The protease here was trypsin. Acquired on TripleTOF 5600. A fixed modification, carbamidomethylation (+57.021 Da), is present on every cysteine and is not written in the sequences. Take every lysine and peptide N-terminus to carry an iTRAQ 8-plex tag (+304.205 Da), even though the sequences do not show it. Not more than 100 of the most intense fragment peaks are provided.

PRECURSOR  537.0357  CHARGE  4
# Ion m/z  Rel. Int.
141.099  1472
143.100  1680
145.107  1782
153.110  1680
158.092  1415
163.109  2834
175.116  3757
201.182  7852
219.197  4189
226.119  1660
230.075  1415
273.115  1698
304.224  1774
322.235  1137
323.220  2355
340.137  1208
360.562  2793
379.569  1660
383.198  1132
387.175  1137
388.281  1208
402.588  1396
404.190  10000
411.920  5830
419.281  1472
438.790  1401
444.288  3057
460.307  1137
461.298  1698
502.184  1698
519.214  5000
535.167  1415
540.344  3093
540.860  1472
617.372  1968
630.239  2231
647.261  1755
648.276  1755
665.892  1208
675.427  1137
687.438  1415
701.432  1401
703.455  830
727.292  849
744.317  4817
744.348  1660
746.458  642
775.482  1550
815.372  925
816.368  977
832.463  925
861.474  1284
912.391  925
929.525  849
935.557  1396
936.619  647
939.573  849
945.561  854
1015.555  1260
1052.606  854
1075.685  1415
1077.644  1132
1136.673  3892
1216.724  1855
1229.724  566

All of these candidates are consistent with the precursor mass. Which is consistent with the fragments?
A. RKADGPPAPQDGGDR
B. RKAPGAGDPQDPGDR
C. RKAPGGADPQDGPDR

Best fit: A
Tally of matched b and y ions: 11 for A, 1 for B and 1 for C.

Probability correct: 0.99
Assigned peaks: {"y1-NH3": 158.092, "y1": 175.116, "int. PQ": 226.119, "int. DGG": 230.075, "y2-NH3": 273.115, "b4^3+": 360.562, "b5^3+": 379.569, "y4": 404.190, "b6^3+": 411.920, "b2-NH3^2+": 438.790, "y5-NH3": 502.184, "y5": 519.214, "b4^2+": 540.344, "b6^2+": 617.372, "y6-NH3": 630.239, "y6": 647.261, "b7^2+": 665.892, "b8^2+": 701.432, "y7-NH3": 727.292, "y7": 744.317, "y8": 815.372, "y8 13C": 816.368, "b5": 1136.673, "b6-NH3": 1216.724}